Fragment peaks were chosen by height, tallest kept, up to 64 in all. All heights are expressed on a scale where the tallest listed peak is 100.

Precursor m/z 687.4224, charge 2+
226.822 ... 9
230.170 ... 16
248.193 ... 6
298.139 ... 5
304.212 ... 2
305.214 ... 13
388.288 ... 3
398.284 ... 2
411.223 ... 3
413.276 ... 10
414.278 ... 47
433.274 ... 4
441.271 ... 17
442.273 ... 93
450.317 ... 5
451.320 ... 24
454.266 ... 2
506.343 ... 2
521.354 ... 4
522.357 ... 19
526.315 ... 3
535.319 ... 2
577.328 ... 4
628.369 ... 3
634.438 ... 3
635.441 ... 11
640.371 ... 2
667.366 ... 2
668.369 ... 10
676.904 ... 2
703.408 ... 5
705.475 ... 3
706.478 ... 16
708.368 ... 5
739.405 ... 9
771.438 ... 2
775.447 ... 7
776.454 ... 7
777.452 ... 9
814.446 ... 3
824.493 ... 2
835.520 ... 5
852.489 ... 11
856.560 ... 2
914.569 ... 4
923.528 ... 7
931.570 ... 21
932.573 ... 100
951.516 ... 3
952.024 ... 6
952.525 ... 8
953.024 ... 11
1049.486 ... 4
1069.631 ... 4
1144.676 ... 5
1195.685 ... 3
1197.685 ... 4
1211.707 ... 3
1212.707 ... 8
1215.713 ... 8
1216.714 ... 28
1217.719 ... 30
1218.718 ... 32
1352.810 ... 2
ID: (tmtpro)-HPEALAK(tmtpro) [99%]
Mods: a TMTpro tag on the N-terminus and a TMTpro tag on K7; Explained intensity: 54%; Residues the ladder does not order: none
Assignments: y(1) at 451.320 | y(2) at 522.357 | y(3) at 635.441 | y(4) at 706.478 | y(5) at 835.520 | y(6) at 932.573 | b(1) at 442.273 | b(3) at 668.369 | b(4) at 739.405 | b(5) at 852.489 | b(6) at 923.528 | y(6)-H2O at 914.569 | a(1) at 414.278 | a(3) at 640.371 | a(5) at 824.493 | internal-PEA at 298.139 | internal-PEAL at 411.223 | tag ion at 305.214
Likely also present: (tmtpro)-QGSMPEDQK(tmtpro)K(tmtpro)/3 at m/z 687.39, with b(3) at 577.328 | b(4) at 708.368 | b(7) at 1049.486 | y(6) at 1352.810

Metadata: Digestion protease: trypsin. What were the spectra measured on? Orbitrap Fusion Lumos.